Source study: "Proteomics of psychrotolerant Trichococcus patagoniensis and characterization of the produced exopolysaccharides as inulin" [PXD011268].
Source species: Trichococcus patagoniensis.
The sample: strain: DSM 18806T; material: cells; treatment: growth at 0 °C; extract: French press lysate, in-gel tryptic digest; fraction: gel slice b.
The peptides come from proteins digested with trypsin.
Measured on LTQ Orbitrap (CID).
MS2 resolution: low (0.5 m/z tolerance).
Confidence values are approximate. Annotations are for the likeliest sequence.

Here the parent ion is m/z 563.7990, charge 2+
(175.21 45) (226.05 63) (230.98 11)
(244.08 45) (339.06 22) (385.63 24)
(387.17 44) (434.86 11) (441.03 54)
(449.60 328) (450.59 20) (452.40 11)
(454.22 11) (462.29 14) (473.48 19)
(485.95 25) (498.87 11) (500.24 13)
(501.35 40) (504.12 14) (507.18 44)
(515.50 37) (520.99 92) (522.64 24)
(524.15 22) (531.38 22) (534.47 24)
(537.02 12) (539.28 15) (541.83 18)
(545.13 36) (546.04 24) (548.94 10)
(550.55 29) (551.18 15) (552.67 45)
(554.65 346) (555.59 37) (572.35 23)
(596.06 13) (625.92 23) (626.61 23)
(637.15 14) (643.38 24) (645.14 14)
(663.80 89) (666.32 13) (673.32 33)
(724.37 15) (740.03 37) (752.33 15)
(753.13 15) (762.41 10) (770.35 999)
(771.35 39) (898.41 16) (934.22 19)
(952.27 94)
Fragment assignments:
y7	770.35
precursor-H2O 2+	554.65
y8 2+	449.60
b9	952.27
y1	175.21
y3	387.17
y4	501.35
y7 M+1	771.35
y6	673.32
y7 2+	385.63
y5	572.35
b3-H2O	339.06
Proposed peptides:
1) IDKPTANPDR [0.99]
Theoretical neutral mass: 1125.5778 Da; Mass error: +5.0 ppm; Intensity explained: 64%; Bonds covered: 7 of 9; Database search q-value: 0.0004; Source protein: Translation initiation factor IF-2 (infB, A0A2T5IKA0)